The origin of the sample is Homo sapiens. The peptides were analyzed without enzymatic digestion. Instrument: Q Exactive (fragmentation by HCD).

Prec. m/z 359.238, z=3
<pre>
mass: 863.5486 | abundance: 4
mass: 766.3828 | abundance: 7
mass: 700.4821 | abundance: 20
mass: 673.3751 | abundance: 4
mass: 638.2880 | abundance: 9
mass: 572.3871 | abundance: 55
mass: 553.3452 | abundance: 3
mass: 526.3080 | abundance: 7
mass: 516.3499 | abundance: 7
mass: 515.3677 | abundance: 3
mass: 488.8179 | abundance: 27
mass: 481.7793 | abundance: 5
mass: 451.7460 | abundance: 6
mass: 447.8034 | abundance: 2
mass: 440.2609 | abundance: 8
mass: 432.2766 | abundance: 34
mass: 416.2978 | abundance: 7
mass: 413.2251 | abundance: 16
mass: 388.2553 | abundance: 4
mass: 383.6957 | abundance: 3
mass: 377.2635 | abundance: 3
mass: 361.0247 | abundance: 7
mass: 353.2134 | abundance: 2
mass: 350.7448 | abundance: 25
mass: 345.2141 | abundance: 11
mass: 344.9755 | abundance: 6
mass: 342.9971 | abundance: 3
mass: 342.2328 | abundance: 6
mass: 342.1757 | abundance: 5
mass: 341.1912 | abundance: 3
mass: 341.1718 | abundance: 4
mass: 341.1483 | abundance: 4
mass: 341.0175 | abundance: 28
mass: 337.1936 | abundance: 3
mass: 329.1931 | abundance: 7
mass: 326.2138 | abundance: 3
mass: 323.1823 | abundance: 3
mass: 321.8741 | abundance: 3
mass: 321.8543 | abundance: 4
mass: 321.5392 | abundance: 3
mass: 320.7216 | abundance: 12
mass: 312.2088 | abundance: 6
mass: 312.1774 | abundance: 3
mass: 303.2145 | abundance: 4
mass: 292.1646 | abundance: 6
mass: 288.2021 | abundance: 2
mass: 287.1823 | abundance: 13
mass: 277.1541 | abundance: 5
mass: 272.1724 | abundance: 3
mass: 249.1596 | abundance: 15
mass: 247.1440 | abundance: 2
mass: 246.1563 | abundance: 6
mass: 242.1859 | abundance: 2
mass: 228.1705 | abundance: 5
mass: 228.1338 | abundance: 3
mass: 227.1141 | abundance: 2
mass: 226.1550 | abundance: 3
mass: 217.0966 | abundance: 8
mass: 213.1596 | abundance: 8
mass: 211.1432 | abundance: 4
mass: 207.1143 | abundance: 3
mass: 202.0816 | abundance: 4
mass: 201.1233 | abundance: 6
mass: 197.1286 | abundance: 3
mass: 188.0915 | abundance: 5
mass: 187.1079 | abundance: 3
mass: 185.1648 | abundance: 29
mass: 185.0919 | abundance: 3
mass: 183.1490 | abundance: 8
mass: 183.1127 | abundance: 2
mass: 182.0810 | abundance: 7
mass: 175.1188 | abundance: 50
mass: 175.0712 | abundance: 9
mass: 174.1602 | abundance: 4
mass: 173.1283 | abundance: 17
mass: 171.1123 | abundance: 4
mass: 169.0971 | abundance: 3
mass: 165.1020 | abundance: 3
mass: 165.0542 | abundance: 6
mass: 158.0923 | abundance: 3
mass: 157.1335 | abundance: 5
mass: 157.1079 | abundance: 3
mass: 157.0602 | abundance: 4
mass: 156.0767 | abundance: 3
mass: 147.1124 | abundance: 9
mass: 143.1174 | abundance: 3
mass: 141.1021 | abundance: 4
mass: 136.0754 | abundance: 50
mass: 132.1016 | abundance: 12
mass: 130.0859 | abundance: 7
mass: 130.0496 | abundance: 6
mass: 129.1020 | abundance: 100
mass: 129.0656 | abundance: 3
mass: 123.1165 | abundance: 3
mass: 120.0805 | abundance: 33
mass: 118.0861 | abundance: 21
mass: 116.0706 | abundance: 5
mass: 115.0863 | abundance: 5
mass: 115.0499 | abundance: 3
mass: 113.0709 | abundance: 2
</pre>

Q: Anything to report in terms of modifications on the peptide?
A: None to report.

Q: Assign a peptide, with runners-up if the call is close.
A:
- VLYKGVLKR	secure, 99%

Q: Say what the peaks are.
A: 136.0754 imm Y, 157.1079 y1-H2O, 158.0923 y1-NH3, 175.1188 y1, 185.1648 a2, 213.1596 b2, 303.2145 y2, 326.2138 y8³⁺, 342.2328 y6-NH3²⁺, 350.7448 y6²⁺, 416.2978 y3, 432.2766 y7²⁺, 488.8179 y8²⁺, 515.3677 y4, 572.3871 y5, 700.4821 y6, 863.5486 y7